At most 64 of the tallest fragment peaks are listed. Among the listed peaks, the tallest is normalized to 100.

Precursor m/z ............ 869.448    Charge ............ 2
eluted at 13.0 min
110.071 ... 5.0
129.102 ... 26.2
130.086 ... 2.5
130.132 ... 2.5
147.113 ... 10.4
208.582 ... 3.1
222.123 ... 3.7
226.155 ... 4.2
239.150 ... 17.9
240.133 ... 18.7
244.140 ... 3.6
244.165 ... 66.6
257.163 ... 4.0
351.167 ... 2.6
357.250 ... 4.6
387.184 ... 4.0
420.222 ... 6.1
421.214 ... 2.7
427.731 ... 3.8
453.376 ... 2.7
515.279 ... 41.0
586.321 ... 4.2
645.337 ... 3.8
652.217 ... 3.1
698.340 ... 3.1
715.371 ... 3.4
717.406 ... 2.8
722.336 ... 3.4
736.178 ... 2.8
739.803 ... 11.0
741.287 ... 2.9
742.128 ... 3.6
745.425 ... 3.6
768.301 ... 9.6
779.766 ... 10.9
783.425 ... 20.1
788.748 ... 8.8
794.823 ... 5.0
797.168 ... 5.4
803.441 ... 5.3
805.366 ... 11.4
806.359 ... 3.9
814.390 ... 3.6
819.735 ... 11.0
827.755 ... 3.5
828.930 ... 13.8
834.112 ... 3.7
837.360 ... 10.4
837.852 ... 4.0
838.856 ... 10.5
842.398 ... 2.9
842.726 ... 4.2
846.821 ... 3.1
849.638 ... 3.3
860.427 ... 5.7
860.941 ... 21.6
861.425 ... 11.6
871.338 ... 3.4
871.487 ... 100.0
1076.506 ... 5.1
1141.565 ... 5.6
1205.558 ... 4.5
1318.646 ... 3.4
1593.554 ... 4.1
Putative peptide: QKYLEANM[+15.9949]TQSALPK
Assignment confidence: 0.90
Formula: C75H124N20O25S
Theoretical neutral mass: 1736.8767 Da
Cleavages seen: 5 of 14
Species: Homo sapiens
Observed mass: 1736.881 Da
Order not shown by the fragments: Q1-K2, L4-A12
Ions assigned: 147.113 [y1]; 244.165 [y2]; 357.250 [y3]; 1318.646 [y12]; 257.163 [b2]; 420.222 [b3]; 129.102 [y1-H2O]; 130.086 [y1-NH3]; 226.155 [y2-H2O]; 239.150 [b2-H2O]; 240.133 [b2-NH3]; 715.371 [b6-H2O]; 1205.558 [b10-H2O]; 860.427 [prec-H2O(2+)]; 860.941 [prec-NH3(2+)]

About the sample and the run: The biological source of the sample is Homo sapiens. Digestion enzyme: trypsin. Ions fragmented via HCD.